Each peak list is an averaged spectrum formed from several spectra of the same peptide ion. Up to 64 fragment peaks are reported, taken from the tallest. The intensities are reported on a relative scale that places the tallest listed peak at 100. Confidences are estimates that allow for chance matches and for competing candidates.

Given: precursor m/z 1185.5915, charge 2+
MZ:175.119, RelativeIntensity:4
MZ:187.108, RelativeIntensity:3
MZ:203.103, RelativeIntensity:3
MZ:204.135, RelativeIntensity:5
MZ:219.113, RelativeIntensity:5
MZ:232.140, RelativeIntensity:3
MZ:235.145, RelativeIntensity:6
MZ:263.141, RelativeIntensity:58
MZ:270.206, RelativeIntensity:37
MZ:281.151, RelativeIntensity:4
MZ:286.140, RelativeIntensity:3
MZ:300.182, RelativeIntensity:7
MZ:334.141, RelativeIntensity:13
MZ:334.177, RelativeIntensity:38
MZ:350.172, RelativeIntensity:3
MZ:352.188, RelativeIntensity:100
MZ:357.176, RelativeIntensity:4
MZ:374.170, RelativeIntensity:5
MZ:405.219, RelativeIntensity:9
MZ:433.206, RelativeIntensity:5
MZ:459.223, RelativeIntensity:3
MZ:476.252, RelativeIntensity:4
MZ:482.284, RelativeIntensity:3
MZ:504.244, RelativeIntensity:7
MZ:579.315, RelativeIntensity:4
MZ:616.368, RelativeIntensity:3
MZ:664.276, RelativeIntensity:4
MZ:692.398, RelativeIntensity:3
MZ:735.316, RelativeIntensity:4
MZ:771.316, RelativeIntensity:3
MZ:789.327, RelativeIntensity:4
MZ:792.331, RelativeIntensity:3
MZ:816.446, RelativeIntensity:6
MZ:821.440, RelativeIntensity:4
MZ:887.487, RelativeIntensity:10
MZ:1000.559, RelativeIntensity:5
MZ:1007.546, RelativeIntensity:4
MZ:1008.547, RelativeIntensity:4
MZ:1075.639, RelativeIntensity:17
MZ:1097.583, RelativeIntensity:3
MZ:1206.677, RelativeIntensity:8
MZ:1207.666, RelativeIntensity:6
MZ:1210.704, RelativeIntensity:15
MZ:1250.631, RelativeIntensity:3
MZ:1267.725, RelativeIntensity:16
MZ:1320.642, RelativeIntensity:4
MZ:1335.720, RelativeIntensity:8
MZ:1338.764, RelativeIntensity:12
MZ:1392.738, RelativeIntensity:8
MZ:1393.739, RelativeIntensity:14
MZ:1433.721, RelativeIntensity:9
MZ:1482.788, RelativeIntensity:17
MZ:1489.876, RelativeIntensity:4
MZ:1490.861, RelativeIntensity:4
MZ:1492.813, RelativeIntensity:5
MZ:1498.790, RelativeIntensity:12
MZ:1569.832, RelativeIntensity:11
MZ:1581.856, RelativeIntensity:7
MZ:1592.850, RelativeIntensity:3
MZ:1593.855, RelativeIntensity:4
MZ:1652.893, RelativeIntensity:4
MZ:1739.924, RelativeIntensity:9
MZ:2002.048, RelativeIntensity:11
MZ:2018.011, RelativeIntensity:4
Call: ASEDEVSAVFEMPLAQALHLGR
How sure: 90%
Mods: none | Chemical formula: C103H164N28O34S | Theoretical neutral mass: 2369.1685 Da | Share of listed intensity explained: 15% | Source protein: Uncharacterized Nudix hydrolase NudL (nudL, P43337) | Position in protein: 127-148 | Taxon: Escherichia coli
Fragment ions:
  175.119 y1
  232.140 y2
  482.284 y4
  1075.639 y10
  1206.677 y11
  1335.720 y12
  1482.788 y13
  1581.856 y14
  1652.893 y15
  1739.924 y16
  789.327 b8
  771.316 b8-H2O
  1207.666 y11 M+1

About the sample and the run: Derived from Escherichia coli. Peptides were fragmented with HCD.